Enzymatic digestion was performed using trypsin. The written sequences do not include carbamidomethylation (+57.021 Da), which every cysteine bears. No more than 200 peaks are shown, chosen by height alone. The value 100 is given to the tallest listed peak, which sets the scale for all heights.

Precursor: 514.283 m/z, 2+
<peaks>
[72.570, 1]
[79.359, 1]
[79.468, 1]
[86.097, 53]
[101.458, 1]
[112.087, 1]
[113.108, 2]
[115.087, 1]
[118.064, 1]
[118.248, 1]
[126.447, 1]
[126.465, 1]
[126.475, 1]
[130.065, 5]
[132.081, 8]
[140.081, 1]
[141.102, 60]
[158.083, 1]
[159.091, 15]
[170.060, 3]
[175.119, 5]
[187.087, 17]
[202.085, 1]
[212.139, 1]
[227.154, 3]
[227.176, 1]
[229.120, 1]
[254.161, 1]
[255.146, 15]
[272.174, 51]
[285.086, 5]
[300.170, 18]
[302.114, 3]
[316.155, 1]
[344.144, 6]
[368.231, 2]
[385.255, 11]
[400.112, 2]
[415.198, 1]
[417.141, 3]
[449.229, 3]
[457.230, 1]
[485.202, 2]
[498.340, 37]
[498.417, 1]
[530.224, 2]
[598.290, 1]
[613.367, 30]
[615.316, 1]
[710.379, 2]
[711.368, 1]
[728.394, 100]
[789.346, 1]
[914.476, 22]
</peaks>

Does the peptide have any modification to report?
No modifications to list.

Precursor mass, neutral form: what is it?
Multiplying (m/z − 1.00728) by 2 gives a neutral mass of 1026.551 Da.

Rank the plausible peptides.
1. LWDDLLPR [confident, 99%]

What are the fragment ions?
728.394 = y6, 86.097 = imm L/I, 272.174 = y2, 498.340 = y4, 613.367 = y5, 914.476 = y7, 300.170 = b2, 255.146 = y2-NH3, 159.091 = imm W, 385.255 = y3, 344.144 = int DDL, 175.119 = y1, 449.229 = y7-NH3++, 302.114 = int WD, 417.141 = int WDD, 710.379 = y6-H2O, 368.231 = y3-NH3, 530.224 = b4, 457.230 = int DDLL, 415.198 = b3, 711.368 = y6-NH3, 254.161 = y2-H2O, 112.087 = imm R-NH3, 229.120 = int DL, 227.176 = int LL

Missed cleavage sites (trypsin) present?
No, none.

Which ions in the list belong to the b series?
b2, b3 and b4.